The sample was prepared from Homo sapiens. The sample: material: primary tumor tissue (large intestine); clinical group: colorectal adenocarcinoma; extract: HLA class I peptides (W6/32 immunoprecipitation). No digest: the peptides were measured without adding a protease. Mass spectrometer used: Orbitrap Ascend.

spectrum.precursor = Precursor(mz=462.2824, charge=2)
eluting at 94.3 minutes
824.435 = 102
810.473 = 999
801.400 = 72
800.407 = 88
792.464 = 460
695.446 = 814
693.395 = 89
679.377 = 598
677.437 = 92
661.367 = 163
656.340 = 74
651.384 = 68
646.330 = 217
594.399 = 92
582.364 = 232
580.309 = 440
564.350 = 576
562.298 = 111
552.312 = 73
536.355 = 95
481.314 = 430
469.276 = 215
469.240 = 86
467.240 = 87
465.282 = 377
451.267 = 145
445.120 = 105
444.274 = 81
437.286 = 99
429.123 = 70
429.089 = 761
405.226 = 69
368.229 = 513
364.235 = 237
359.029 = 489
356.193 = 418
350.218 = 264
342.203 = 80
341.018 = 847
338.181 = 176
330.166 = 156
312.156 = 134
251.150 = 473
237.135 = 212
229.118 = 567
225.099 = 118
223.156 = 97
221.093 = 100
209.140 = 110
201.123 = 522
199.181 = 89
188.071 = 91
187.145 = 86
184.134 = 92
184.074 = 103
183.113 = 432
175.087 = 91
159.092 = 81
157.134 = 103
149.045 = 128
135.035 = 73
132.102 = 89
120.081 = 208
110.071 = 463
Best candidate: IDTILHVL [firm, 99%]
Mods: none; Calculated mass: 922.5488 Da; Precursor error: +1.6 ppm; Matched intensity: 40%; Cleavages seen: 7 of 7; Residues whose order the peaks leave open: none
Peak labels:
y7: 810.473
y6: 695.446
b2: 229.118
a2: 201.123
y3: 368.229
immonium H: 110.071
b7: 792.464
y4: 481.314
internal-TILH: 465.282
y3-18: 350.218
internal-ILH: 364.235
b3: 330.166
b3-18: 312.156
y6-18: 677.437
y5: 594.399
b6: 693.395
y1: 132.102